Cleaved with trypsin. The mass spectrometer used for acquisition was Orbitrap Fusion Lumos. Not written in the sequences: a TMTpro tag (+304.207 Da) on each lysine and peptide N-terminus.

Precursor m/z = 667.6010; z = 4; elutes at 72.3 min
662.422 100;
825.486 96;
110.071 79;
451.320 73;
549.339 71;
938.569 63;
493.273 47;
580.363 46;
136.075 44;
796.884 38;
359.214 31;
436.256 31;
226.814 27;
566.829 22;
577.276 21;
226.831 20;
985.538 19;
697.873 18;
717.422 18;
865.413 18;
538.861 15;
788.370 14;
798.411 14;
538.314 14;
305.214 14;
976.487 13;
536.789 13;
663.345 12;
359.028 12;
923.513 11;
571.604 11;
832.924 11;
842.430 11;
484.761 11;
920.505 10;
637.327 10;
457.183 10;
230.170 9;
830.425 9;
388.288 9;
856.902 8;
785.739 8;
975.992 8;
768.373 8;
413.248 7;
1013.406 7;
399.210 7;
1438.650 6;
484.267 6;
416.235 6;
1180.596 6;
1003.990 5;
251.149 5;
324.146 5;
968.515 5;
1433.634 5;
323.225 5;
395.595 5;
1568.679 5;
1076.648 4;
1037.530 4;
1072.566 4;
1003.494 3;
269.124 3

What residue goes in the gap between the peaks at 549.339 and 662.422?
They sit 113.083 apart, and that matches leucine or isoleucine (L/I) (residue mass 113.084).

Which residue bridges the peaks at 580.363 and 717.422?
gap=137.059; residue=histidine (H); residue mass=137.059

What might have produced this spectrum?
MIIYLHGFDSNSPGNHEK, probability 0.99

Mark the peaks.
451.320 -> y1, 580.363 -> y2, 717.422 -> y3, 359.214 -> y3++, 416.235 -> y4++, 985.538 -> y6, 493.273 -> y6++, 1072.566 -> y7, 536.789 -> y7++, 637.327 -> y9++, 768.373 -> y11++, 796.884 -> y12++, 865.413 -> y13++, 577.276 -> y13+++, 1003.494 -> y15++, 436.256 -> b1, 549.339 -> b2, 662.422 -> b3, 825.486 -> b4, 938.569 -> b5, 538.314 -> b6++, 566.829 -> b7++, 697.873 -> b9++, 798.411 -> b11++, 975.992 -> b15++, 968.515 -> y6-NH3, 484.267 -> y6-H2O++, 484.761 -> y6-NH3++, 788.370 -> y12-NH3++, 856.902 -> y13-NH3++, 832.924 -> b12-H2O++, 663.345 -> parent-NH3++++, 251.149 -> int(LH), 269.124 -> int(PGN), 457.183 -> int(HGFD), 110.071 -> immonium H, 136.075 -> immonium Y, 305.214 -> intact tag, 976.487 -> b15++ 13C, 1003.990 -> y15++ 13C

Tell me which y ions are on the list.
y1, y2, y3, y4, y6, y7, y9, y11, y12, y13 and y15.